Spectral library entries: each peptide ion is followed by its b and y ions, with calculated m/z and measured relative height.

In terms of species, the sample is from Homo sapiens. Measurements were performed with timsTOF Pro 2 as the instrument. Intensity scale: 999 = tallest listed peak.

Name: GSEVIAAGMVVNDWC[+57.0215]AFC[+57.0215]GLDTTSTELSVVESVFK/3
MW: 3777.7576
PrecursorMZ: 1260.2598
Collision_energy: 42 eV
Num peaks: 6
373.172 175 b4
486.256 911 b5
628.330 999 b7
708.393 368 y6
894.493 771 y8
986.483 368 y18++

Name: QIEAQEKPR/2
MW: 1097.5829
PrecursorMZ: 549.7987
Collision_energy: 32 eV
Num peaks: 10
272.172 261 y2
371.193 344 b3
400.267 920 y3
442.230 241 b4
529.309 871 y4
657.368 625 y5
699.331 98 b6
728.405 497 y6
857.448 999 y7
970.532 108 y8

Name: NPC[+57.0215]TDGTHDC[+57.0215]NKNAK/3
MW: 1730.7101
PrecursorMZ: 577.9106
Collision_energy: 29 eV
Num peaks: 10
367.684 966 y6++
493.727 704 y8++
544.251 999 y9++
572.762 753 y10++
630.275 606 y11++
680.799 410 y12++
734.361 573 y6
760.814 622 y13++
849.388 950 y7
1259.543 213 y11

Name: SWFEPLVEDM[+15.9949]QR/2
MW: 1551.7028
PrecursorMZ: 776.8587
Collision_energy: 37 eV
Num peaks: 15
274.119 789 b2
303.178 97 y2
421.187 425 b3
450.213 190 y3
550.230 352 b4
565.240 255 y4
647.282 162 b5
694.282 295 y5
760.366 158 b6
793.351 40 y6
859.435 230 b7
906.435 93 y7
1003.488 999 y8
1132.530 210 y9
1279.599 190 y10

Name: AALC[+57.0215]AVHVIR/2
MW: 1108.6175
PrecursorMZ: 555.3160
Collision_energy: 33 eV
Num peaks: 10
288.203 509 y2
387.271 999 y3
416.196 102 b4
487.233 120 b5
524.330 786 y4
623.399 666 y5
694.436 703 y6
854.466 638 y7
935.513 527 b9
967.551 102 y8